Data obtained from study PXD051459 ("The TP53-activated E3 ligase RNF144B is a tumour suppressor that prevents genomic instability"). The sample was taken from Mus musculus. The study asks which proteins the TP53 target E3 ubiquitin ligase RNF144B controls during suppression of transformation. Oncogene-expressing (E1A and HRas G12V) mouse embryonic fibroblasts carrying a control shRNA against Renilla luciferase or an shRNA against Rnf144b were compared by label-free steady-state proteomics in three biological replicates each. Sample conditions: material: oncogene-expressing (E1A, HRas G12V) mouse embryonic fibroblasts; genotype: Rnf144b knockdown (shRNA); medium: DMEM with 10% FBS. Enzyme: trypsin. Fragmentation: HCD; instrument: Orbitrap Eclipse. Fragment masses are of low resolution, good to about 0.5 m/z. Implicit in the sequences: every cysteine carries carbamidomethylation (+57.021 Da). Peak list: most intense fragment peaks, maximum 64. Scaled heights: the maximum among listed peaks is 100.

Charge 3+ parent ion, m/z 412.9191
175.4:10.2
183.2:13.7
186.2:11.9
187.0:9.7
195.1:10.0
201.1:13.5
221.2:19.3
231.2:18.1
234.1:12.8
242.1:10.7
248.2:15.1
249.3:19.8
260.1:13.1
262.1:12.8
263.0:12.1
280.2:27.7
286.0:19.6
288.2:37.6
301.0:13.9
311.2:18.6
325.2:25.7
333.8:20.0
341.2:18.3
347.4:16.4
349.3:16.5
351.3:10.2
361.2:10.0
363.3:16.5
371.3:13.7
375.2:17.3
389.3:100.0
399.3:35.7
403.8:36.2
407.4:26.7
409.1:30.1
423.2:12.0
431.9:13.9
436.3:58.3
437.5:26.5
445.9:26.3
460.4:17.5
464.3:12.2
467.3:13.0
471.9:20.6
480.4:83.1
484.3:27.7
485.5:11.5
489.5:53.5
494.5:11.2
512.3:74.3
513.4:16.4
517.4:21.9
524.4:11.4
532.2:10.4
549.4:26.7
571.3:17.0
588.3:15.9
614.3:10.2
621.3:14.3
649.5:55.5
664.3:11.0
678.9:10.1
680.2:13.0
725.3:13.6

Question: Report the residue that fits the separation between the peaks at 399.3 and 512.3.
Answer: They sit 113.0 apart, and that matches leucine or isoleucine (L/I) (residue mass 113.1).

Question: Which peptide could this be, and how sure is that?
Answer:
1. REIIHQLSIK, 0.99

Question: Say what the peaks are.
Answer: 260.1: y2, 347.4: y3, 363.3: y6^2+, 371.3: a3, 389.3: b6^2+, 399.3: b3, 445.9: b7^2+, 460.4: y4, 480.4: b8-18^2+, 489.5: b8^2+, 512.3: b4, 513.4: b4 M+1, 588.3: y5, 649.5: b5, 725.3: y6

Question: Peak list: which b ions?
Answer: b3, b4, b5, b6, b7 and b8.

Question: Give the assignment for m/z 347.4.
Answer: The annotation at m/z 347.4 is y3, which stands for the last 3 residues (SIK), charge 1+.